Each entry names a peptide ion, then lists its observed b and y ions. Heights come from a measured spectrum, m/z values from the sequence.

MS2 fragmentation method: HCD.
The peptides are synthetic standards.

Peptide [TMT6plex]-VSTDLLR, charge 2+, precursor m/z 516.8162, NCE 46
175.119: 999 <y1>
288.203: 70 <y2>
329.239: 220 <b1>
401.287: 380 <y3>
416.271: 110 <b2>
516.314: 30 <y4>
517.318: 180 <b3>
617.362: 10 <y5>
632.345: 739 <b4>
704.394: 40 <y6>
745.429: 40 <b5>

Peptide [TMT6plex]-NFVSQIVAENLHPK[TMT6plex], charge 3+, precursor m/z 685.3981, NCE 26
305.697: 230 <y3 2+>
376.276: 140 <y1>
419.261: 90 <y5 2+>
473.328: 999 <y2>
483.782: 40 <y6 2+>
519.301: 50 <y7 2+>
590.350: 30 <b3>
610.387: 270 <y3>
732.922: 30 <y11 2+>
791.433: 669 <b12 2+>
805.441: 100 <b5>
855.991: 30 <y13 2+>
918.525: 110 <b6>
1017.593: 110 <b7>
1088.630: 30 <b8>
1217.673: 50 <b9>
1331.716: 80 <b10>
1444.800: 130 <b11>

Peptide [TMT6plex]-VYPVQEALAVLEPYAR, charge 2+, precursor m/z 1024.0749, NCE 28
175.119: 90 <y1>
329.239: 659 <b1>
492.302: 999 <b2>
506.272: 579 <y4>
635.315: 130 <y5>
688.423: 140 <b4>
748.399: 100 <y6>
847.467: 80 <y7>
859.959: 150 <y15 2+>
918.504: 80 <y8>
945.524: 120 <b6>
1016.561: 130 <b7>
1031.588: 70 <y9>
1102.625: 180 <y10>
1129.646: 90 <b8>
1200.683: 110 <b9>
1231.668: 100 <y11>
1299.751: 160 <b10>
1359.727: 110 <y12>
1541.878: 120 <b12>
1555.848: 519 <y14>
1718.911: 160 <y15>

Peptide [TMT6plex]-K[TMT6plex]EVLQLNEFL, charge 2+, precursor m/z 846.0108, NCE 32
132.102: 30 <y1>
279.170: 110 <y2>
528.845: 649 <b5 2+>
585.387: 390 <b6 2+>
587.428: 40 <b1>
642.408: 589 <b7 2+>
706.929: 999 <b8 2+>
716.471: 50 <b2>
780.464: 190 <b9 2+>
815.539: 60 <b3>
928.623: 70 <b4>
1056.682: 90 <b5>
1169.766: 40 <b6>
1283.809: 30 <b7>
1412.851: 20 <b8>

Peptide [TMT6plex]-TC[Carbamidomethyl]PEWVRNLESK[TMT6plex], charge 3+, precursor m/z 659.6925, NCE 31
331.218: 240 <b1>
376.276: 300 <y1>
463.308: 609 <y2>
488.293: 50 <y6 2+>
491.249: 360 <b2>
537.827: 70 <y7 2+>
579.800: 380 <b7 2+>
588.301: 90 <b3>
592.350: 460 <y3>
630.867: 999 <y8 2+>
636.821: 190 <b8 2+>
693.364: 50 <b9 2+>
705.434: 240 <y4>
717.344: 899 <b4>
743.914: 490 <y10 2+>
757.885: 440 <b10 2+>
801.401: 100 <b11 2+>
819.477: 420 <y5>
823.930: 470 <y11 2+>
1002.492: 160 <b6>

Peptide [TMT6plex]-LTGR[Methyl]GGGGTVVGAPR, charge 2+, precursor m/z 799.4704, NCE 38
175.119: 410 <y1>
272.172: 350 <y2>
343.209: 110 <y3>
343.254: 500 <b1>
400.230: 90 <y4>
444.302: 290 <b2>
499.299: 90 <y5>
500.790: 170 <b9 2+>
501.323: 150 <b3>
550.325: 290 <b10 2+>
577.823: 200 <y13 2+>
599.859: 400 <b11 2+>
628.370: 999 <b12 2+>
663.888: 609 <b13 2+>
712.415: 70 <b14 2+>
785.483: 999 <b6>
927.501: 330 <y11>
1099.642: 120 <b10>
1198.711: 110 <b11>
1255.732: 170 <b12>
1326.769: 370 <b13>
1423.822: 420 <b14>

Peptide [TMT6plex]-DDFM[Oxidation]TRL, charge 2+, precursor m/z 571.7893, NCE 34
132.102: 60 <y1>
288.203: 120 <y2>
345.197: 260 <b1>
389.251: 110 <y3>
460.224: 999 <b2>
506.242: 290 <b6 2+>
607.292: 370 <b3>
683.354: 130 <y5>
754.328: 130 <b4>
798.381: 50 <y6>
855.376: 40 <b5>

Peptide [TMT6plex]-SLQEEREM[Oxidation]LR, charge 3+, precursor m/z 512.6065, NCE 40
175.119: 999 <y1>
288.203: 333 <y2>
317.202: 666 <b1>
425.216: 222 <y6 2+>
430.286: 943 <b2>
486.769: 333 <b6 2+>
551.291: 389 <b7 2+>
558.345: 611 <b3>
564.281: 55 <y4>
624.808: 111 <b8 2+>
687.387: 555 <b4>
816.430: 111 <b5>

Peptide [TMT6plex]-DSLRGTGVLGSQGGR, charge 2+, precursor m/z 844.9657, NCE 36
175.119: 220 <y1>
232.140: 20 <y2>
289.162: 40 <y3>
345.197: 100 <b1>
417.220: 20 <y4>
432.229: 50 <b2>
545.313: 30 <b3>
561.274: 50 <y6>
572.813: 20 <y12 2+>
593.343: 50 <b10 2+>
672.871: 999 <y14 2+>
674.358: 40 <y7>
701.414: 50 <b4>
729.399: 40 <b13 2+>
757.910: 80 <b14 2+>
931.496: 60 <y10>
988.517: 210 <y11>
1015.573: 40 <b8>
1400.770: 30 <b12>
1514.812: 80 <b14>

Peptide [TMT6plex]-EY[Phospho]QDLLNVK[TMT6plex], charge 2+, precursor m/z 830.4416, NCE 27
359.213: 220 <b1>
376.276: 999 <y1>
475.344: 350 <y2>
589.387: 450 <y3>
602.242: 100 <b2>
702.471: 250 <y4>
730.301: 100 <b3>
815.555: 789 <y5>
845.328: 899 <b4>
930.582: 90 <y6>
958.412: 180 <b5>
1058.641: 40 <y7>
1071.496: 220 <b6>
1185.539: 160 <b7>
1284.607: 230 <b8>
1301.670: 40 <y8>

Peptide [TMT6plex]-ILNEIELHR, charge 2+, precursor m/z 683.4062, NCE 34
175.119: 999 <y1>
312.178: 100 <y2>
343.254: 609 <b1>
425.262: 420 <y3>
456.338: 190 <b2>
554.305: 60 <y4>
570.381: 130 <b3>
596.350: 60 <b8 2+>
667.389: 190 <y5>
699.424: 360 <b4>
796.431: 70 <y6>
812.508: 170 <b5>
910.474: 160 <y7>
941.551: 480 <b6>
1023.558: 400 <y8>
1054.635: 260 <b7>
1191.693: 140 <b8>

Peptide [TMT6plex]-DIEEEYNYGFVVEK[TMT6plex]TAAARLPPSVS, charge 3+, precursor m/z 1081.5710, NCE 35
345.197: 999 <b1>
389.203: 70 <y4>
458.281: 280 <b2>
486.256: 589 <y5>
587.324: 230 <b3>
713.933: 250 <y12 2+>
716.366: 240 <b4>
755.441: 80 <y7>
778.454: 140 <y13 2+>
826.478: 70 <y8>
827.988: 150 <y14 2+>
845.409: 410 <b5>
877.522: 90 <y15 2+>
897.515: 150 <y9>
968.552: 140 <y10>
979.567: 150 <y17 2+>
1008.472: 230 <b6>
1069.600: 160 <y11>
1087.557: 80 <b14 2+>
1122.515: 280 <b7>
1138.080: 80 <b15 2+>
1173.599: 100 <b16 2+>
1244.636: 80 <b18 2+>
1285.579: 120 <b8>
1328.695: 90 <y22 2+>
1393.216: 60 <y23 2+>
1426.858: 110 <y12>
1489.668: 70 <b10>
1555.901: 80 <y13>
1654.969: 110 <y14>

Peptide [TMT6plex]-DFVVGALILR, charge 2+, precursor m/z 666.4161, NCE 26
175.119: 999 <y1>
288.203: 80 <y2>
345.197: 709 <b1>
401.287: 70 <y3>
492.266: 350 <b2>
514.371: 80 <y4>
591.334: 519 <b3>
642.430: 410 <y6>
690.402: 380 <b4>
741.498: 490 <y7>
747.424: 90 <b5>
818.461: 400 <b6>
840.567: 320 <y8>
931.545: 549 <b7>
987.635: 639 <y9>
1044.629: 539 <b8>
1157.713: 519 <b9>

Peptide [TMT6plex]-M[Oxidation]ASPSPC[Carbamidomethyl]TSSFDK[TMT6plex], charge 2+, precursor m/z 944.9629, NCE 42
376.276: 999 <y1>
377.206: 180 <b1>
448.243: 90 <b2>
491.303: 160 <y2>
535.275: 70 <b3>
585.787: 20 <y8 2+>
638.371: 130 <y3>
719.360: 20 <b5>
725.403: 130 <y4>
812.435: 140 <y5>
913.483: 150 <y6>
1073.513: 30 <y7>
1170.566: 180 <y8>
1257.598: 30 <y9>
1354.651: 70 <y10>
1441.683: 20 <y11>
1512.720: 20 <y12>